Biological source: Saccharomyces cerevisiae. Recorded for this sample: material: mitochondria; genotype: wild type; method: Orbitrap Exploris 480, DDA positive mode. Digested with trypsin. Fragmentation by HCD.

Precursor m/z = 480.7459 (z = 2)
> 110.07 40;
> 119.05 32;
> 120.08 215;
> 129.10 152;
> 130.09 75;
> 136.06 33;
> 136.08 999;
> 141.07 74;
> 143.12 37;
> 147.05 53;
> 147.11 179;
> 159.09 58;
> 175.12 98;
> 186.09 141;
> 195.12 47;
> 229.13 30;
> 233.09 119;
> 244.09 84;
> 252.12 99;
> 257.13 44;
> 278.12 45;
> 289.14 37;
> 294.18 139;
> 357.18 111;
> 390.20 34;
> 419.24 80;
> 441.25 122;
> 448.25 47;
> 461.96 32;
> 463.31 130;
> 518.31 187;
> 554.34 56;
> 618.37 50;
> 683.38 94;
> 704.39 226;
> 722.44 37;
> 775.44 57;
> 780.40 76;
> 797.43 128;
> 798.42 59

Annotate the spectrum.
147.11 (y1 +K), 294.18 (y2 +F), 441.25 (y3 +F), 554.34 (y4 +L), 683.38 (y5 +E), 797.43 (y6 +N), 278.12 (b2 +YN), 129.10 (y1-H2O), 130.09 (y1-NH3), 780.40 (y6-NH3), 244.09 (internal NE), 357.18 (internal NEL), 390.20 (internal ELF), 120.08 (immonium F), 136.08 (immonium Y)

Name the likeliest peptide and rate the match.
1. YNELFFK | 99%

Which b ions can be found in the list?
b2.

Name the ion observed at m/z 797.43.
The identity of the m/z 797.43 peak is y6: the last 6 residues (NELFFK), charge 1+.

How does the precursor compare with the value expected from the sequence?
The calculated m/z is 480.7449, so the error is +2.1 ppm.

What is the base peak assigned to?
m/z 136.08, ion immonium Y, the immonium ion of tyrosine.